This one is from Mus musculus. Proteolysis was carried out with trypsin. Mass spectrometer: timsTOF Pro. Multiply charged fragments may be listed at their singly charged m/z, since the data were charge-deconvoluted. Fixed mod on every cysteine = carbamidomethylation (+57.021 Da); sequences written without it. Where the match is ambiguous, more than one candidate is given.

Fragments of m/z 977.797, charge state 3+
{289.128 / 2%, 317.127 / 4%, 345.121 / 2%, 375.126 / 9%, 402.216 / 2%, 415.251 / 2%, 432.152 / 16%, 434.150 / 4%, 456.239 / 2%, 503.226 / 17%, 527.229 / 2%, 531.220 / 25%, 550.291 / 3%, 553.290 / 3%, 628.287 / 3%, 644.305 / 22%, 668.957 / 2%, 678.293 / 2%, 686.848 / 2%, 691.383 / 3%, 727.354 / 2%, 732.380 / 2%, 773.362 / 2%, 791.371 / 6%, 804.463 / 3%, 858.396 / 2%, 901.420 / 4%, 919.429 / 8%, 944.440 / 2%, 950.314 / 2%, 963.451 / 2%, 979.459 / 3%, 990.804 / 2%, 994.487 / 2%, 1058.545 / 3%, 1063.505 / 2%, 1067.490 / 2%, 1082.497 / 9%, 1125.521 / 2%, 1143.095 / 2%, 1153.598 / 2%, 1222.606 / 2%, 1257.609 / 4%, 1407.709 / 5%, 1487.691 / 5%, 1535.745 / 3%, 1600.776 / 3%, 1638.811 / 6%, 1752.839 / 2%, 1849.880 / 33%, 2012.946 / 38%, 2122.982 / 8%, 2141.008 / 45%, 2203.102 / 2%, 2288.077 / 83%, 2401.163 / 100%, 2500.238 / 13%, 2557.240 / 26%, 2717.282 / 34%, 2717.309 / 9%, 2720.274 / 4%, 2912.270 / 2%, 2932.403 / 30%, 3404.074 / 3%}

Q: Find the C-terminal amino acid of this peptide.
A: R, that is, arginine.

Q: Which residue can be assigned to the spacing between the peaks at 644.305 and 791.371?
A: The gap amounts to 147.066; the matching residue is phenylalanine (F) at residue mass 147.068.

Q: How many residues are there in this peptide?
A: It contains 25 residues.

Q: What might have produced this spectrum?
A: DVCGVLFQYPDTEGKVEDFTELVDR
P(correct): 99%
Close rivals: none

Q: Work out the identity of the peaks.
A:
internal VCG	317.127
b3	375.126
b4	432.152
a5	503.226
b5	531.220
b6	644.305
y6	732.380
b7-H2O	773.362
b7	791.371
b8-H2O	901.420
b8	919.429
y8	994.487
b9	1082.497
y10	1222.606
y12	1407.709
y15	1752.839
y16	1849.880
y17	2012.946
y18-H2O	2122.982
y18	2141.008
y19	2288.077
y20	2401.163
y21	2500.238
y22	2557.240
y23	2717.282